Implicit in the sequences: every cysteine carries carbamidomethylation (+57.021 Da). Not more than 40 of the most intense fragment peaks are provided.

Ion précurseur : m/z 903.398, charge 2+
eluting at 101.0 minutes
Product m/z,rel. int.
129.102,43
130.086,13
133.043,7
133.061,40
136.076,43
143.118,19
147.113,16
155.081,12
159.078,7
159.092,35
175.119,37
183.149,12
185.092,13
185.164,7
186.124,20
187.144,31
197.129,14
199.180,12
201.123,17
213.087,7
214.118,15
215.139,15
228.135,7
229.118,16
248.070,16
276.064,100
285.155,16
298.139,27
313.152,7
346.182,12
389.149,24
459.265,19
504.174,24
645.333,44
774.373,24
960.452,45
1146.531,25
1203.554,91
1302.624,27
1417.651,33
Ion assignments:
ion	m/z
Imm-C(cam)	133.043
Imm-W	159.092
y1+	175.119
internal-ID-CO	201.123
internal-LN	228.135
internal-ID	229.118
a2+	248.070
b2+	276.064
internal-LNG	285.155
y3+	346.182
b3+	389.149
y4+	459.265
b4+	504.174
y6+	645.333
y7+	774.373
y8+	960.452
y9+	1146.531
y10+	1203.554
y11+	1302.624
y12+	1417.651
Peptide call: DCIDVGWWEGELNGR
Estimated confidence: 99%
Other possibilities: -
Elemental formula: C78H112N22O26S; Intensity explained: 63%; Bonds covered: 11 of 14; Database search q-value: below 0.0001; Source protein: SH3 domain-containing kinase-binding protein 1 (SH3KBP1, Q96B97)

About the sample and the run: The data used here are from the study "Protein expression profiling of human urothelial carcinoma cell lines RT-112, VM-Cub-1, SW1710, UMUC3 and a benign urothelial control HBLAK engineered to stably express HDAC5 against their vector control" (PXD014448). Sample organism: Homo sapiens. The sample: strain: UM-UC-3; material: cultured cells; genotype: empty vector control; health: urothelial carcinoma; medium: DMEM GlutaMAX with 10% fetal calf serum. Enzyme: trypsin. The peptide ions were fragmented by HCD; the mass spectrometer was Q Exactive.